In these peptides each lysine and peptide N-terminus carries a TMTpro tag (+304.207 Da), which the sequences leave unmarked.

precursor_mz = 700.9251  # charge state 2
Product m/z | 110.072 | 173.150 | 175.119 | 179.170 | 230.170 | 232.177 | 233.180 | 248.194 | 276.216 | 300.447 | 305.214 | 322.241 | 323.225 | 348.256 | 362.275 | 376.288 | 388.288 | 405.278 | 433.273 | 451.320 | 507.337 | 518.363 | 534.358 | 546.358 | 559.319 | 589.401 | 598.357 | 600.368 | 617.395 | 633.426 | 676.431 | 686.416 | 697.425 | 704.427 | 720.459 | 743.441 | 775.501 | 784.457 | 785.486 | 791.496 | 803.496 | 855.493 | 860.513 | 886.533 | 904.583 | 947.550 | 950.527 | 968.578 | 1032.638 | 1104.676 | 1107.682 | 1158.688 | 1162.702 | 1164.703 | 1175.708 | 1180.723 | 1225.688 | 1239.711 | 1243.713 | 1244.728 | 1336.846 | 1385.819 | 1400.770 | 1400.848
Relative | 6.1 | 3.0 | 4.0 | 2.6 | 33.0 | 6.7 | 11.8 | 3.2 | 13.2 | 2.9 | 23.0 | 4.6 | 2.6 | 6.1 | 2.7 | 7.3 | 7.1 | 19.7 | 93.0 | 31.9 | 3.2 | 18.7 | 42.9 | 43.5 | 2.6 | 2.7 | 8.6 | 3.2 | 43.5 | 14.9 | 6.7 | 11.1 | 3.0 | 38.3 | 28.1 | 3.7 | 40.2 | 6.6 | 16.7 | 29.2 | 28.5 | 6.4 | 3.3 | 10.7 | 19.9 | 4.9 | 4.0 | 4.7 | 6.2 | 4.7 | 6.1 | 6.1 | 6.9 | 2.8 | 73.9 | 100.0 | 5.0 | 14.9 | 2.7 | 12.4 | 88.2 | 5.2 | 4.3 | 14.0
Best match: QIASVM[Oxidation]K (confident)
Mods: oxidation on M6
Chemical formula: C49[13C]14H111N11[15N]4O17S
Theoretical neutral mass: 1399.8354 Da
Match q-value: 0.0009
Source protein: Aspartate aminotransferase, cytoplasmic (GOT1, P17174)
Protein positions: 208-214
Assigned peaks: 451.320 (y1), 598.357 (y2), 697.425 (y3), 784.457 (y4), 855.493 (y5), 968.578 (y6), 433.273 (b1), 546.358 (b2), 617.395 (b3), 704.427 (b4), 803.496 (b5), 950.527 (b6), 534.358 (y2-CH4SO), 633.426 (y3-CH4SO), 720.459 (y4-CH4SO), 791.496 (y5-CH4SO), 904.583 (y6-CH4SO), 600.368 (b3-NH3), 686.416 (b4-H2O), 785.486 (b5-H2O), 886.533 (b6-CH4SO), 405.278 (a1), 518.363 (a2), 589.401 (a3), 676.431 (a4), 775.501 (a5), 1400.848 (parent), 305.214 (whole tag)

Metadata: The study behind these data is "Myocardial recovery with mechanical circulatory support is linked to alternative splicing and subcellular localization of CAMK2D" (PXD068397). The sample originates from Homo sapiens. Heart tissue reduced/alkylated (TCEP, chloroacetamide), SP3 Lys-C/trypsin digestion, TiO2 then Fe-NTA phosphopeptide enrichment, TMTpro labelling, high-pH reversed-phase fractionation into 12 fractions, nanoLC C18 on Q Exactive HF-X, DDA top15 HCD. Proteolysis was carried out with trypsin. Measured on Q Exactive HF-X. Fragments with a clear isotope pattern were recalculated as singly charged ions.